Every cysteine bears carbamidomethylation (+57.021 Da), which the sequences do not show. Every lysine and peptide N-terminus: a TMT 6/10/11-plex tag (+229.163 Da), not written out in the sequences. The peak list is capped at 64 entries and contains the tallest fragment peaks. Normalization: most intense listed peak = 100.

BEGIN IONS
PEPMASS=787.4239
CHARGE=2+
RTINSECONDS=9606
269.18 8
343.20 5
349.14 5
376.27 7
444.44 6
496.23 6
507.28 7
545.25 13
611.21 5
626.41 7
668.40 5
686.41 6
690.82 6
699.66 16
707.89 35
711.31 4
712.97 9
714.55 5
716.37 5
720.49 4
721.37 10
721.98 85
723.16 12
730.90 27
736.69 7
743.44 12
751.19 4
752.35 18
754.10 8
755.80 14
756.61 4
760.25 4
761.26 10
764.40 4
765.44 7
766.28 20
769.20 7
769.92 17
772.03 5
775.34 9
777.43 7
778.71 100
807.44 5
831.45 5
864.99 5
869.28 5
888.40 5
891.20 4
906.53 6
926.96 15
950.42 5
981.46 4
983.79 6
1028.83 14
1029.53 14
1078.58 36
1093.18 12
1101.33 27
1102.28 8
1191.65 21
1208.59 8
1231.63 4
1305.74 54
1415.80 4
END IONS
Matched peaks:
y2 +HL 269.18
y4 +LN 496.23
y5 +D 611.21
y6 +G 668.40
y7 +Y 831.45
y9 +PT 1029.53
y11 +TT 1231.63
b1 +L 343.20
b2 +T 444.44
b3 +T 545.25
b5 +PT 743.44
b6 +Y 906.53
b8 +GD 1078.58
b9 +L 1191.65
b10 +N 1305.74
b11 2+ +H 721.98
prec-H2O 2+ 778.71
Rank 1: LTTPTYGDLNHL (99%)
Mods: only the fixed ones; Matched intensity: 47%; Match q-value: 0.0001; Neutral mass: 1572.833 Da; Cleavage: one end was not made by the enzyme; Order not fixed by the main ion series: P4-T5

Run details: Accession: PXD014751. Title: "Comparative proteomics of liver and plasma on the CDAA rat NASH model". The sample was taken from Rattus norvegicus. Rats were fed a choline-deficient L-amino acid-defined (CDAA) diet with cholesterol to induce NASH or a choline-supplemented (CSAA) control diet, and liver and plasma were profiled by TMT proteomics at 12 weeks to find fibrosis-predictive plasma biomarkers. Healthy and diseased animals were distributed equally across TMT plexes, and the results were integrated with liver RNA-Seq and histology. Sample conditions: strain: Han Wistar (RjHan:WI); time: 12 weeks on diet; diet: CDAA and CSAA animals mixed in one TMT plex. For digestion, trypsin was used. The instrument in this experiment was Orbitrap Fusion Lumos; ions were fragmented by CID. Fragment masses are of low resolution, good to about 0.5 m/z.